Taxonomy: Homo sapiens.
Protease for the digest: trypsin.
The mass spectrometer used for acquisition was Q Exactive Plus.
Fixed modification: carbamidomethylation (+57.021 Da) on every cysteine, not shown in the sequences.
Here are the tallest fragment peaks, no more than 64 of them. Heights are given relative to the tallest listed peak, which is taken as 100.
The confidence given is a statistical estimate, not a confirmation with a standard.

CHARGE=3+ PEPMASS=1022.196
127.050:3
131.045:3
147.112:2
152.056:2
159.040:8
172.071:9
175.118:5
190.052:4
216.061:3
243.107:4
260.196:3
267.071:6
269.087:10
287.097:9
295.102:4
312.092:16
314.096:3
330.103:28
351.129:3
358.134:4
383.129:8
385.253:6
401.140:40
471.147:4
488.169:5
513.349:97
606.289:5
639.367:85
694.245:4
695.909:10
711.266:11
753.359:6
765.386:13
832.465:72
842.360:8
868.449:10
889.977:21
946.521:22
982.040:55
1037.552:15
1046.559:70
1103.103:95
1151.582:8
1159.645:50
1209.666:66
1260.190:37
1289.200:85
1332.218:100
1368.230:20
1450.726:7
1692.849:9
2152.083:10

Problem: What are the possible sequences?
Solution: (carb)-DGNASGTTLLEALDCILPPTRPTDKPLR
P(correct): 85%
Other candidates: another sequence or form (15%)

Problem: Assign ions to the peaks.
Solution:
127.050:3 none
131.045:3 a1
147.112:2 none
152.056:2 none
159.040:8 b1
172.071:9 GN internal
175.118:5 y1
190.052:4 none
216.061:3 b2
243.107:4 GNA internal
260.196:3 none
267.071:6 none
269.087:10 none
287.097:9 none
295.102:4 none
312.092:16 b3-H2O
314.096:3 none
330.103:28 b3
351.129:3 none
358.134:4 none
383.129:8 b4-H2O
385.253:6 y3
401.140:40 b4
471.147:4 b5-NH3
488.169:5 b5
513.349:97 y4
606.289:5 none
639.367:85 y11++
694.245:4 none
695.909:10 y12++
711.266:11 none
753.359:6 none
765.386:13 none
832.465:72 y14++
842.360:8 b9-H2O
868.449:10 none
889.977:21 y15++
946.521:22 y16++
982.040:55 y17++
1037.552:15 y18-H2O++
1046.559:70 y18++
1103.103:95 y19++
1151.582:8 none
1159.645:50 y20++
1209.666:66 none
1260.190:37 none
1289.200:85 y23++
1332.218:100 none
1368.230:20 y25++
1450.726:7 none
1692.849:9 none
2152.083:10 none

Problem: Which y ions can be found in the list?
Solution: y1, y3, y4, y11, y12, y14, y15, y16, y17, y18, y19, y20, y23 and y25.

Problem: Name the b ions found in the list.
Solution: b1, b2, b3, b4 and b5.